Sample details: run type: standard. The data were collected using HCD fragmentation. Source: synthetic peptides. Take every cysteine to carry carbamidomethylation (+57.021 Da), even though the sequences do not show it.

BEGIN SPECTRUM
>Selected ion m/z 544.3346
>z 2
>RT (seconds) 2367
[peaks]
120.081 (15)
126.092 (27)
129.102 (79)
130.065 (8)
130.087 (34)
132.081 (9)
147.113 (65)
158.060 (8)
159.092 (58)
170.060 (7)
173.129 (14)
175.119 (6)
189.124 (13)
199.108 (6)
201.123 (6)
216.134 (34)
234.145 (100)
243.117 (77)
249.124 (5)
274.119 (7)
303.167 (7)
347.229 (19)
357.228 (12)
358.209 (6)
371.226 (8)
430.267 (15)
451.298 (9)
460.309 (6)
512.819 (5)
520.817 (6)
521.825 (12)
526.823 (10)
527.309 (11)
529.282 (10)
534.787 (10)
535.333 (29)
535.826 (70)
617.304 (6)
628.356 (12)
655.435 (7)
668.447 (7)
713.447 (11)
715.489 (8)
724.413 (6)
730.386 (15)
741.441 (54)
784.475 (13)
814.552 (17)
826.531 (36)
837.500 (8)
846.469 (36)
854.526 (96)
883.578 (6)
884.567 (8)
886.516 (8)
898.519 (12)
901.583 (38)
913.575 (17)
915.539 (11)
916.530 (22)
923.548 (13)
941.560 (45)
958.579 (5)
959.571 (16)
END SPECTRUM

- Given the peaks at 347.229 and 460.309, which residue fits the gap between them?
  Delta = 113.080; match: leucine or isoleucine (L/I) (residue mass 113.084).

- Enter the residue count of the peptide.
  The peptide has 9 residues.

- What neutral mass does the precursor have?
  1086.655 Da, found by subtracting 1.00728 from the m/z and multiplying the difference by 2.

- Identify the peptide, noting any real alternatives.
  WSVRVLLSK - 0.99

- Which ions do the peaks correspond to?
  147.113 -> y1, 234.145 -> y2, 347.229 -> y3, 460.309 -> y4, 715.489 -> y6, 814.552 -> y7, 901.583 -> y8, 451.298 -> y8 2+, 274.119 -> b2, 628.356 -> b5, 741.441 -> b6, 371.226 -> b6 2+, 854.526 -> b7, 941.560 -> b8, 129.102 -> y1-H2O, 130.087 -> y1-NH3, 216.134 -> y2-H2O, 883.578 -> y8-H2O, 724.413 -> b6-NH3, 837.500 -> b7-NH3, 923.548 -> b8-H2O, 713.447 -> a6, 826.531 -> a7, 535.333 -> parent-H2O 2+, 535.826 -> parent-NH3 2+, 173.129 -> internal LS-CO, 201.123 -> internal LS, 159.092 -> W immonium

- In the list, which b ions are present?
  b2, b5, b6, b7 and b8.

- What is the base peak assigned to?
  The peak at m/z 234.145 is y2: the last 2 residues (SK), charge 1+.